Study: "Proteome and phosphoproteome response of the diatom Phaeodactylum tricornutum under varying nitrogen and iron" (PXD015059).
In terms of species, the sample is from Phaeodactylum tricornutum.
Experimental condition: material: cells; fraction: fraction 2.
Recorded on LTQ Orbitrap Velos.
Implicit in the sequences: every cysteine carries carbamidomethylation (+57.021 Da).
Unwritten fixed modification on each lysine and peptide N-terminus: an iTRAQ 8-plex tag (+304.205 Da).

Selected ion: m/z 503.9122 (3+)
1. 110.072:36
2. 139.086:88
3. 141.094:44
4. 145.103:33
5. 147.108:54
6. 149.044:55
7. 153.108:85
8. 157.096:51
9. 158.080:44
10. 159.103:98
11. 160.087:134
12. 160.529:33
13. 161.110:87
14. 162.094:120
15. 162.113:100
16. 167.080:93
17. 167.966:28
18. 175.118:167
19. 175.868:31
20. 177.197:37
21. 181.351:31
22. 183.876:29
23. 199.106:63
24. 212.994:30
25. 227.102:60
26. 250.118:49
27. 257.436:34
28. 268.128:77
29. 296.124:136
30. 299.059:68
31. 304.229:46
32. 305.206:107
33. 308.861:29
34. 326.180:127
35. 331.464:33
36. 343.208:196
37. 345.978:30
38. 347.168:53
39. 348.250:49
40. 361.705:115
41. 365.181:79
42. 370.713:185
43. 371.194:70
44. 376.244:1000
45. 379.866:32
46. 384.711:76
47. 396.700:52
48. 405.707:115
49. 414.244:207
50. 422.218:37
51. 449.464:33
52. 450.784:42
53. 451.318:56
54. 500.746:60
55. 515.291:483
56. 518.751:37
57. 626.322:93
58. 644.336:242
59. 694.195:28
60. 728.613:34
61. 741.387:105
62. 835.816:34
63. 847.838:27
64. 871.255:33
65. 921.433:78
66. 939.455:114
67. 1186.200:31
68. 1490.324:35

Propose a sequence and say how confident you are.
APES(ph)PETAPAR - 0.99

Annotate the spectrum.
[(376.244, "b1"), (515.291, "y5"), (644.336, "y6"), (414.244, "y4"), (343.208, "y3"), (175.118, "y1"), (326.180, "y3-NH3"), (405.707, "y8-H3PO4++"), (939.455, "y9-H3PO4"), (741.387, "y7"), (626.322, "y6-H2O"), (371.194, "y7++"), (199.106, "int. PE-CO"), (227.102, "int. PE"), (348.250, "a1"), (518.751, "y10-H3PO4++")]

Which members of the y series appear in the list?
y1, y3, y4, y5, y6 and y7.

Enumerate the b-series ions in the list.
b1.